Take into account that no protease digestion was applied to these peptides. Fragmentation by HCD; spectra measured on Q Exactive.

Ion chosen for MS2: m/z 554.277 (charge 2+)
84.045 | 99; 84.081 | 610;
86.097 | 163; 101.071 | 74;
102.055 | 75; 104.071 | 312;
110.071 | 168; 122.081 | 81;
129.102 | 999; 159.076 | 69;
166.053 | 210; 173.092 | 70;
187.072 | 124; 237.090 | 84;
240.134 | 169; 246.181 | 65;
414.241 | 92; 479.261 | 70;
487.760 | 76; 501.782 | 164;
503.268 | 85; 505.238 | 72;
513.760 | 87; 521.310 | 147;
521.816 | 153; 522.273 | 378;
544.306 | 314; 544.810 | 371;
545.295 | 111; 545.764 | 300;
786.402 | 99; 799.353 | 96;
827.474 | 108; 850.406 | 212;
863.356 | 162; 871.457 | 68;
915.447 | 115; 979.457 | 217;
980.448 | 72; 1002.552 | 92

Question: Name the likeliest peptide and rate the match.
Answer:
* KESERLQAM[+15.9949]	99%

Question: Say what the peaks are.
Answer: 84.045 is imm. E-H2O; 84.081 is imm. K-NH3; 86.097 is imm. L/I; 101.071 is imm. Q; 102.055 is imm. E; 166.053 is y1; 173.092 is y2-CH4SO; 237.090 is y2; 240.134 is b2-H2O; 545.764 is parent-NH3++; 850.406 is y7; 871.457 is b7; 915.447 is y8-CH4SO; 979.457 is y8

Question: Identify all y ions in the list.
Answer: y1, y2, y7 and y8.

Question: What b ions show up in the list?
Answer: b7.

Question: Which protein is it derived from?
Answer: Forkhead box protein P4 (FOXP4, Q8IVH2), residues 358 to 366.

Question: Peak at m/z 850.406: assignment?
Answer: That peak, m/z 850.406, is y7: the last 7 residues (SERLQAM), charge 1+.